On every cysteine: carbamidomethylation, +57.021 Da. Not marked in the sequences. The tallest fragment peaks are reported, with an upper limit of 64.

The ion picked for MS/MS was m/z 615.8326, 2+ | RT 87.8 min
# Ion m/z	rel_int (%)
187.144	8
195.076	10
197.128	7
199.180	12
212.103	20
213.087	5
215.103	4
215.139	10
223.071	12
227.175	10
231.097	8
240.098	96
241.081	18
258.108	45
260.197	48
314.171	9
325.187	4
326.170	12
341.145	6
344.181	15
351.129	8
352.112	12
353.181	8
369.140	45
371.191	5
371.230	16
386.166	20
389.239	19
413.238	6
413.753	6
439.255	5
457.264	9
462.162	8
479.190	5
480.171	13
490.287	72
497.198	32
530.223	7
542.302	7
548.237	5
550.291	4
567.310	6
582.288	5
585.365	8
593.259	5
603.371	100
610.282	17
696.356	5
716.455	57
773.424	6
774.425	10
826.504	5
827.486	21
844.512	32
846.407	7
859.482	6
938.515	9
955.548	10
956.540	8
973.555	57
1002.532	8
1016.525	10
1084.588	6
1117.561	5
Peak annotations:
- int. LT-CO, 187.144
- int. LT-H2O, 197.128
- int. IL-CO, 199.180
- int. TE-H2O, 213.087
- int. LT, 215.139
- int. IL, 227.175
- int. TE, 231.097
- b2-H2O, 240.098
- b2-NH3, 241.081
- b2, 258.108
- y2, 260.197
- int. LTE-H2O, 326.170
- int. LTE, 344.181
- int. EQI-H2O, 353.181
- b3-H2O, 369.140
- int. EQI, 371.191
- y3-H2O, 371.230
- int. QEQ, 386.166
- y3, 389.239
- y7-H2O++, 413.753
- int. ILTE, 457.264
- y4, 490.287
- b4-H2O, 497.198
- y9-H2O++, 542.302
- y5-H2O, 585.365
- y5, 603.371
- b5-H2O, 610.282
- y6, 716.455
- y7-H2O, 826.504
- y7-NH3, 827.486
- y7, 844.512
- y8-H2O, 955.548
- y8, 973.555
- y9-NH3, 1084.588
Proposed peptide: EQEQILTELK (near certain, 99%)
Mods: none
Share of listed intensity explained: 79%
Bond coverage: 7 of 9
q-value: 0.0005
Protein's organism: Aquifex aeolicus
Termini: one end was not made by the enzyme
Order taken from the database: E1-Q2, L9-K10

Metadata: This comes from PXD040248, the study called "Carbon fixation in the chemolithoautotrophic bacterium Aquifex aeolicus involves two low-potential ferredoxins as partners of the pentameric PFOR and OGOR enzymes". Derived from Aquifex aeolicus. Sample conditions: strain: VF5; material: cells; medium: SME mineral medium with thiosulfate under H2/CO2; time: late exponential phase; extract: total protein extract (5% SDS), S-Trap digestion. Enzymatic digestion was performed using trypsin. Precursors were fragmented using HCD; instrument: Q Exactive.